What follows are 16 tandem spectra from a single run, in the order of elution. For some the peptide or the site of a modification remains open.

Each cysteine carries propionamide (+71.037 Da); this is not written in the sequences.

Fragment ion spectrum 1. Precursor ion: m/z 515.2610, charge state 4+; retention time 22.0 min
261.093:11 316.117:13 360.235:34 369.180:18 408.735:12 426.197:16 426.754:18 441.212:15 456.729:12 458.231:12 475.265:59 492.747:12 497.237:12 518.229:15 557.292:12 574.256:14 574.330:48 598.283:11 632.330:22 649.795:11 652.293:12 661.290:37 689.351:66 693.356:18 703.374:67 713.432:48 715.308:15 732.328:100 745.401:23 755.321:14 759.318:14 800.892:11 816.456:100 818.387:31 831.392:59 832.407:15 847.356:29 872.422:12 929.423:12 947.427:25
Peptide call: GKEGSALT(-h2o)EGAKEEGGEEVAK
Probability: 15%
Next best: GKEGS(-h2o)ALTEGAKEEGGEEVAK (10%); GKEGSALTE(-h2o)GAKEEGGEEVAK (5%); GKE(-h2o)GSALTEGAKEEGGEEVAK (5%)
Localization is not certain.
Peak identities, assuming the first:
y6: 632.330
y7: 689.351
y8: 818.387
y9: 947.427
y18++: 872.422
b10++: 456.729
y5-H2O: 557.292
y9-H2O: 929.423
b5-H2O: 441.212

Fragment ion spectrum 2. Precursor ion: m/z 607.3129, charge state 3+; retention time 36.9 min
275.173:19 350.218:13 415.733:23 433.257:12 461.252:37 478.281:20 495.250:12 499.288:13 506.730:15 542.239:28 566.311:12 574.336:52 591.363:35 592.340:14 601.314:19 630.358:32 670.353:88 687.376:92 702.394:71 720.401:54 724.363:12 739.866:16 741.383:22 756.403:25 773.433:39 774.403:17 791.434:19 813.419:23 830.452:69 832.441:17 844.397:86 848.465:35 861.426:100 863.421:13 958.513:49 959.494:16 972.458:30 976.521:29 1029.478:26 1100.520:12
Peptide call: EIVHIQAGQ(-nh3)CGNQIGAK
Probability: 30%
Next best: EIVHLQAGQ(-nh3)CGNQIGAK (30%); EIVHIQAGQCGN(-nh3)QIGAK (5%); EIVHIQAGQCGNQ(-nh3)IGAK (5%)
Peak identities, assuming the first:
y3: 275.173
y6: 630.358
y7: 687.376
y8: 861.426
y9: 972.458
y10: 1029.478
y11: 1100.520
y14++: 739.866
b5: 592.340
b6: 720.401
b7: 791.434
b8: 848.465
b9: 959.494
y5-NH3: 499.288
y7-NH3: 670.353
y8-NH3: 844.397
y10-NH3++: 506.730
y11-NH3++: 542.239
b4-H2O: 461.252
b5-H2O: 574.336
b6-H2O: 702.394
b7-H2O: 773.433
b7-NH3: 774.403
b8-H2O: 830.452
b8-H2O++: 415.733
precursor-H2O+++: 601.314
IVH internal: 350.218
VHIQ internal: 478.281

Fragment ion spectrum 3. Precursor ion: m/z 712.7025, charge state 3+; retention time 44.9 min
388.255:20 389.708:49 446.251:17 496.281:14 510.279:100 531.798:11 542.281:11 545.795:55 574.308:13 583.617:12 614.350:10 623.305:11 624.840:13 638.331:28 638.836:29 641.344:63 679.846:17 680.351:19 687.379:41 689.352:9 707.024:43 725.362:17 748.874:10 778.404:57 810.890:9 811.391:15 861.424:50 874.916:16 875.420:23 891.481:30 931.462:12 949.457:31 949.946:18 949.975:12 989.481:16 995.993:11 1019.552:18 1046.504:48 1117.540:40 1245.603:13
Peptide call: M(ox)REIVLTQTGQCGNQIGAK selected as M+2
Probability: 90%
Bonds covered: 5 of 18
Protein: Tubulin beta 8B (TUBB8B, A6NNZ2)
Peak identities:
y4: 388.255
y7: 687.379
y8: 861.424
y9: 989.481
y10: 1046.504

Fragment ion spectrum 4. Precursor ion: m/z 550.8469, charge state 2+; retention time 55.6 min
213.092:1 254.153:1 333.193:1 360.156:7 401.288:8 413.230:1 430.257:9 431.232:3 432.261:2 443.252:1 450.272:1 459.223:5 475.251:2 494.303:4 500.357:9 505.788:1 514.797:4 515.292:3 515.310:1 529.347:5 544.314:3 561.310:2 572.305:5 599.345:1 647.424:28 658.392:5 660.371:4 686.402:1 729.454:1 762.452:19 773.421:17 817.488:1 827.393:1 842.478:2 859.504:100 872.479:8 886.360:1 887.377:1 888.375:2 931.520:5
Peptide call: LKPDFVLIR
Probability: 99%
Bonds covered: 6 of 8
Protein: Synapsin-1 (SYN1, P17600)
Peak identities:
y3: 401.288
y4: 500.357
y5: 647.424
y6: 762.452
y7: 859.504
y7++: 430.257
y8++: 494.303
y7-NH3: 842.478
PDF internal: 360.156
PDFV internal: 459.223
PDFVL internal: 572.305

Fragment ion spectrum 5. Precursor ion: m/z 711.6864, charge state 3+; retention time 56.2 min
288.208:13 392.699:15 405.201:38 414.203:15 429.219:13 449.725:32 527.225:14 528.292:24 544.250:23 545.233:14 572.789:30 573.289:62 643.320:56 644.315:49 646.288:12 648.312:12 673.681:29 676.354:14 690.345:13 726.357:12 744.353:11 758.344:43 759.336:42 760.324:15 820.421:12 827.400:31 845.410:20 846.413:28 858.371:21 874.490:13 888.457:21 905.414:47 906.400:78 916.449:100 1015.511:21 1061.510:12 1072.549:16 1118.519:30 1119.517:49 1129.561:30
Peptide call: RGTGGVDTAAVGSVFDVSNAD(-h2o)R
Probability: 20%
Next best: RGTGGVDTAAVGSVFDVS(-h2o)NADR (20%)
Localization is not certain.
Peak identities, assuming the first:
y5: 544.250
y7: 758.344
y8: 905.414
b5: 429.219
b6: 528.292
b7: 643.320
b8: 744.353
b13: 1129.561
y5-NH3: 527.225
b8-H2O: 726.357

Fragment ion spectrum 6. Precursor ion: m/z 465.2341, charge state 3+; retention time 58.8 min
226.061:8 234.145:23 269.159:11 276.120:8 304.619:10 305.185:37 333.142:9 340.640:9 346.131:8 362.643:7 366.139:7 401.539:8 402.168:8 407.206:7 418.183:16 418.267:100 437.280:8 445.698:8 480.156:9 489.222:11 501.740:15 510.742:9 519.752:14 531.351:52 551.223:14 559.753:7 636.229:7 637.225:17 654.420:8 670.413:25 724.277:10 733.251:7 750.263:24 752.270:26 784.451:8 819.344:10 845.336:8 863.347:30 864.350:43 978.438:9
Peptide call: DLKPENLLLASK with an iron(III) ion in place of three protons (+52.911 Da) (unlocalised)
Probability: 90%
Peak identities:
y2: 234.145
y3: 305.185
y4: 418.267
y5: 531.351
b6: 750.263
b7: 863.347
b7-H2O: 845.336

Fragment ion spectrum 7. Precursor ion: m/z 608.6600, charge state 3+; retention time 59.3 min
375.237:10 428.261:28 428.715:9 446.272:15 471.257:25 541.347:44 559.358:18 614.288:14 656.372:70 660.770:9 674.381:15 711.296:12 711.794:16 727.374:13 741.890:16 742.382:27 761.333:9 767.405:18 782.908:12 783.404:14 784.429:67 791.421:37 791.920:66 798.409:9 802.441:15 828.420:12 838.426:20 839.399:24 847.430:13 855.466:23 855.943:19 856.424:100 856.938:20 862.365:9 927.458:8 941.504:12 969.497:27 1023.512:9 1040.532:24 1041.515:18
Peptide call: LEVERDNLAQD(-h2o)LATVR
Probability: 75%
Next best: LEVERDNLAQDLAT(-h2o)VR (10%)
Localization is not certain.
Protein: Glial fibrillary acidic protein (GFAP, P14136)
Peak identities, assuming the first:
y3: 375.237
y4: 446.272
y5: 559.358
y6: 656.372
y7: 784.429
y8: 855.466
y13++: 741.890
y14++: 791.421
y15++: 855.943
b6: 742.382
b7: 856.424
b7++: 428.715
b8: 969.497
b9: 1040.532
y4-H2O: 428.261
y5-H2O: 541.347
y7-NH3: 767.405
y8-NH3: 838.426
y14-NH3++: 782.908
y15-NH3++: 847.430
b7-NH3: 839.399
b9-NH3: 1023.512
a7: 828.420
a8: 941.504
y14-NH3++ 13C: 783.404
y14++ 13C: 791.920

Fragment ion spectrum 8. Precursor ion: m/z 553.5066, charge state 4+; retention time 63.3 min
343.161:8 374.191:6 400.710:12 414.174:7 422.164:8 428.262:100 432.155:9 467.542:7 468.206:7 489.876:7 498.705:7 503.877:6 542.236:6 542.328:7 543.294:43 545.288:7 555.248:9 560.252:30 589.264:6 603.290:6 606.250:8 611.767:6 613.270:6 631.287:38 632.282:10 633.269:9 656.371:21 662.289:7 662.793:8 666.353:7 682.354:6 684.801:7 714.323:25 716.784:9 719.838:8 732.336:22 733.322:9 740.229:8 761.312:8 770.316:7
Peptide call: not identified

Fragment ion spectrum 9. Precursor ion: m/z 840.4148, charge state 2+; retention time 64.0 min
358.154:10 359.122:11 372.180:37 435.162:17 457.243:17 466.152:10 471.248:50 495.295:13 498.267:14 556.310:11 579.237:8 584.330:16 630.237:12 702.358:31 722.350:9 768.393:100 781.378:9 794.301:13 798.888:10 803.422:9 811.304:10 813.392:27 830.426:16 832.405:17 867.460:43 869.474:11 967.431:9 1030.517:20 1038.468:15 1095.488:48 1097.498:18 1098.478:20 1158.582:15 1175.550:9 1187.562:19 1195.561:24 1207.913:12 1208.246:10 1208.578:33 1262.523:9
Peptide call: IEEVIGAGEFGEVCR selected as M+1
Probability: 90%
Bonds covered: 6 of 14
Peak identities:
y6: 781.378
y8: 967.431
y9: 1038.468
y10: 1095.488
y11: 1208.578
b3: 372.180
b4: 471.248
b5: 584.330

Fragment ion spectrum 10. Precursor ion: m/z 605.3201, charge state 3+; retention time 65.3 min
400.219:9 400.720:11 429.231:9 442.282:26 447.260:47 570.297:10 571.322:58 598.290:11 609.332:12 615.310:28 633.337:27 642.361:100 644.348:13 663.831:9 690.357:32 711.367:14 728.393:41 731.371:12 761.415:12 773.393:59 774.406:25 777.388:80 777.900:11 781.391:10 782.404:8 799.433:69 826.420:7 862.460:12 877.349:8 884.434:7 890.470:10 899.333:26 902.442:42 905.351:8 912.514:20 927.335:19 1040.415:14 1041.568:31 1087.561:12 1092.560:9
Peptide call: KTQEQLALEMAELT(-h2o)AR
Probability: 80%
Peak identities:
y4: 442.282
y5: 571.322
y6: 642.361
y7: 773.393
y8: 902.442
b5: 615.310
b6: 728.393
b7: 799.433
b7++: 400.219
b8: 912.514
b9: 1041.568
y8-H2O: 884.434
b5-NH3: 598.290
b6-NH3: 711.367
b7-NH3: 782.404

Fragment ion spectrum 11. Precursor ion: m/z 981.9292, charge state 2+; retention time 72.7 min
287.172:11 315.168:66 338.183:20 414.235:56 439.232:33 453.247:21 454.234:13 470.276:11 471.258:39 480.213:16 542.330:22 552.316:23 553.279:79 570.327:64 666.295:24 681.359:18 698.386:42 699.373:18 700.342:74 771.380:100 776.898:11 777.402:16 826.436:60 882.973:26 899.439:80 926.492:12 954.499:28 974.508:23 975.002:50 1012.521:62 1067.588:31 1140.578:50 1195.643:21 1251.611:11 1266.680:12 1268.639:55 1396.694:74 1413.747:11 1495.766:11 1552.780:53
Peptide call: LAGYDDFNCNIWDAM(ox)K
Probability: 60%
Peak identities:
y4: 480.213
y5: 666.295

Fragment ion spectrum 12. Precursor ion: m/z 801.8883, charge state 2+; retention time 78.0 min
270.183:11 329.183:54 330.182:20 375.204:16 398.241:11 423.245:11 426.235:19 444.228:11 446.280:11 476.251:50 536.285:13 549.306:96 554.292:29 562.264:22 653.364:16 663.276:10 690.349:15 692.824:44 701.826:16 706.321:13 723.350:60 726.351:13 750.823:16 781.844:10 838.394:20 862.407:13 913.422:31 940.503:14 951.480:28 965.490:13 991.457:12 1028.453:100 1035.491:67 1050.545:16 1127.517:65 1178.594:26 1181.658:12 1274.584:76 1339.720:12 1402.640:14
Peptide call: SIQFVDW(kyn)CPTGFK
Probability: 90%
Bonds covered: 7 of 12
Peak identities:
y5: 549.306
y6: 723.350
y7: 913.422
y8: 1028.453
y9: 1127.517
y10: 1274.584
y11: 1402.640
y11++: 701.826
b3: 329.183
b4: 476.251
b6: 690.349
y6-NH3: 706.321
y11-H2O++: 692.824
b7-H2O: 862.407
QFV internal: 375.204

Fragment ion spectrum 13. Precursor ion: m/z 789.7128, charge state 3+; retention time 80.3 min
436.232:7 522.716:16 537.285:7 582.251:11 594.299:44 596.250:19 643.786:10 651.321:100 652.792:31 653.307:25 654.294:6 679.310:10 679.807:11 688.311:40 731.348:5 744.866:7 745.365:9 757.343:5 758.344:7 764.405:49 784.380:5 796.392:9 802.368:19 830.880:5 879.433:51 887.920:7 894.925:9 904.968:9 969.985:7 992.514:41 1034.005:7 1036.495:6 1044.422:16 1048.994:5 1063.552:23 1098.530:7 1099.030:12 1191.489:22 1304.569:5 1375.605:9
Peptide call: RTPDGTEN(deam)GDFLALDLGGTNFR
Probability: 90%
Bonds covered: 11 of 21
Protein: Hexokinase-1 (HK1, P19367)
Peak identities:
y3: 436.232
y4: 537.285
y5: 594.299
y6: 651.321
y7: 764.405
y8: 879.433
y9: 992.514
y10: 1063.552
b7: 757.343
b10: 1044.422
b10++: 522.716
b11: 1191.489
b11++: 596.250
b12: 1304.569
b12++: 652.792
b13: 1375.605
b13++: 688.311
b15++: 802.368
b12-H2O++: 643.786
b13-H2O++: 679.310
b13-H2O++ 13C: 679.807

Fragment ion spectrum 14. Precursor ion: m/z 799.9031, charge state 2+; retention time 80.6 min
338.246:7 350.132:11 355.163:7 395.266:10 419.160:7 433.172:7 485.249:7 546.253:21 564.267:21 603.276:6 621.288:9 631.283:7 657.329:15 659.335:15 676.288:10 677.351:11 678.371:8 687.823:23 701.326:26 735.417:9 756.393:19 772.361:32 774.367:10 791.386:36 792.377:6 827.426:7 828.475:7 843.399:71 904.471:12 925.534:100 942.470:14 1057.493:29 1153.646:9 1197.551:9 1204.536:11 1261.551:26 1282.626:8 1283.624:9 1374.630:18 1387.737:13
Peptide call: (+26)-VVIGM(ox)DVAASEFYR
Probability: 85%
Bonds covered: 9 of 13
Protein: Beta-enolase (ENO3, P13929)
Peak identities:
y3: 485.249
y5: 701.326
y6: 772.361
y7: 843.399
y8: 942.470
y9: 1057.493
y10: 1204.536
y11: 1261.551
y11++: 631.283
y12: 1374.630
y12++: 687.823
b3: 338.246
b4: 395.266
b6: 657.329
b7: 756.393
b8: 827.426
y11-CH4SO: 1197.551
precursor-NH3++: 791.386
GM(ox)DV internal: 419.160
IGM(ox)D internal: 433.172

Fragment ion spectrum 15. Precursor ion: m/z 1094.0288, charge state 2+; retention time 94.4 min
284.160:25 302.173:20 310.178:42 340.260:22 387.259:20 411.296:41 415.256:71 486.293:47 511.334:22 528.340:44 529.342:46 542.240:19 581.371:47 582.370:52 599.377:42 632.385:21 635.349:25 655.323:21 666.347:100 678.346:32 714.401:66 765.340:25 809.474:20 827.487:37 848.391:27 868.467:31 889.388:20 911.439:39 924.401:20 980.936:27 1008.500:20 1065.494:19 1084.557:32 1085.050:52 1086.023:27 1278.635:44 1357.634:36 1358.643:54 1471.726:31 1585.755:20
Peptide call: no reliable match

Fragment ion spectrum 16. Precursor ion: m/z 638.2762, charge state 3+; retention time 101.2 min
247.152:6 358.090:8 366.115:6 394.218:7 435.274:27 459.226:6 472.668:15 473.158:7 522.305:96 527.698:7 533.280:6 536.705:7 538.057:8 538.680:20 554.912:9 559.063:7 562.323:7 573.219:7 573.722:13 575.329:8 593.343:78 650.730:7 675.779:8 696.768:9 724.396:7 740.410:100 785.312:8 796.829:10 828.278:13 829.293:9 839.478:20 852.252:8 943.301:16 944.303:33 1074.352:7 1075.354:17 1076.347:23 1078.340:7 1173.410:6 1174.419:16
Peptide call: FGVEQDVDMVFASFIR and an iron(III) ion in place of three protons (+52.911 Da), position not fixed by the fragments
Probability: 40%
Peak identities:
y3: 435.274
y4: 522.305
y5: 593.343
y6: 740.410
y7: 839.478
b7: 828.278
b8: 943.301
b9: 1074.352
b10: 1173.410
y5-H2O: 575.329
y13-NH3++: 796.829

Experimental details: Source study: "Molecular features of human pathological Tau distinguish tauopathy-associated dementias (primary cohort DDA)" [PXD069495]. The sample was prepared from Homo sapiens. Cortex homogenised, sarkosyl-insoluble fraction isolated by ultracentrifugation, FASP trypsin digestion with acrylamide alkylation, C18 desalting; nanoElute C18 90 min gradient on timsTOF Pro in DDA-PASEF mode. Sample details: material: cerebral cortex; clinical group: Alzheimer disease; extract: sarkosyl-insoluble fraction. Protease: trypsin. Spectra from timsTOF Pro.